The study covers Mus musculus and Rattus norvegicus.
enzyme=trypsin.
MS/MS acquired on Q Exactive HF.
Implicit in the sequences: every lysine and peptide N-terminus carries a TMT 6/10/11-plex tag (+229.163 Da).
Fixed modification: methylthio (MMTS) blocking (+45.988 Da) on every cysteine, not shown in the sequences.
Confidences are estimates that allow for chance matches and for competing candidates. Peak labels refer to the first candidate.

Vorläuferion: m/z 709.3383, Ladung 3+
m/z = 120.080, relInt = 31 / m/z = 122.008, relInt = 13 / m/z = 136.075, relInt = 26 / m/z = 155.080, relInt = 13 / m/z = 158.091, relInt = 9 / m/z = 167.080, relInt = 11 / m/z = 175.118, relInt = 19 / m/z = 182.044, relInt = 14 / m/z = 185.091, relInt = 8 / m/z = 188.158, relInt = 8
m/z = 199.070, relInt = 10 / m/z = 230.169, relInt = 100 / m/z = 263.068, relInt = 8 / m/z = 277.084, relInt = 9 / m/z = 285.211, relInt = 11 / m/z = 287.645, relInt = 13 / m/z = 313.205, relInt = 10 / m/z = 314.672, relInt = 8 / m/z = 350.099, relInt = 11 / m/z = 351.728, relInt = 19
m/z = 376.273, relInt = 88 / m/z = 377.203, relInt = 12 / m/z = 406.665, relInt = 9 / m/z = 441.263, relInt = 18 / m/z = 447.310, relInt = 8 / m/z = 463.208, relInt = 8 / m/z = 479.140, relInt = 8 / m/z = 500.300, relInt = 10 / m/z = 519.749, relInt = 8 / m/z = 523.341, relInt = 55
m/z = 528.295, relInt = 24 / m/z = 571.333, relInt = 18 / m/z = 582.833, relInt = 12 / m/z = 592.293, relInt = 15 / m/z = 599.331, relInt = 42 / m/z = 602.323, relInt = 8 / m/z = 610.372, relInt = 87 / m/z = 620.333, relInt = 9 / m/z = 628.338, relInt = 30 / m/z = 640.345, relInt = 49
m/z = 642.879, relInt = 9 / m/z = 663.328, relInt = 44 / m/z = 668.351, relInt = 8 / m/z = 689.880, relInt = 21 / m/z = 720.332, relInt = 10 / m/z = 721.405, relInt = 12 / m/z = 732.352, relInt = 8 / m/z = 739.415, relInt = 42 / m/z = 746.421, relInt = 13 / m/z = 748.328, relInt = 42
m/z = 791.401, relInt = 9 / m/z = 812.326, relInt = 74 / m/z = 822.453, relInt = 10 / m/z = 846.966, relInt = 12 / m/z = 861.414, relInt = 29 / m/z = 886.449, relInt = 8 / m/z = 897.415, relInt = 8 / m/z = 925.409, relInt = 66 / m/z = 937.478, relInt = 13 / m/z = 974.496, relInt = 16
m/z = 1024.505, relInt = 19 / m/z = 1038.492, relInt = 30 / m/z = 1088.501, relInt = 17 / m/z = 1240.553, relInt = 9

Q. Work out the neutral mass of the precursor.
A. 2124.993 Da, the result of (m/z minus 1.00728) times 3.

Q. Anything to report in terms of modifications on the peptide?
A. The answer is yes: oxidation on M1 and oxidation on M10.

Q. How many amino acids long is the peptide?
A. Residues: 14.

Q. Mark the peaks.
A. y1 +K 376.273, y2 +F 523.341, y3 +S 610.372, y4 +E 739.415, y5 +M[Oxidation] 886.449, y7 +SD 1088.501, b1 +M[Oxidation] 377.203, b3 +QS 592.293, b4 +A 663.328, b5 +C 812.326, b6 +L 925.409, b7 +L 1038.492, b9 +SD 1240.553, y4-H2O 721.405, y5-CH4SO 822.453, y6-CH4SO 937.478, y7-CH4SO 1024.505, b2-CH4SO 441.263, b3-CH4SO 528.295, b4-CH4SO 599.331, b5-CH4SO 748.328, b6-CH4SO 861.414, b7-CH4SO 974.496, a6 897.415, internal-DM[Oxidation] 263.068, internal-M[Oxidation]E 277.084, internal-SDM[Oxidation] 350.099, internal-SDM[Oxidation]E 479.140, immonium F 120.080, cleaved tag 230.169

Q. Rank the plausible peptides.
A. M[Oxidation]QSACLLSDM[Oxidation]ESFK
Probability correct: 0.99

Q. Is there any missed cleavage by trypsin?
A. None.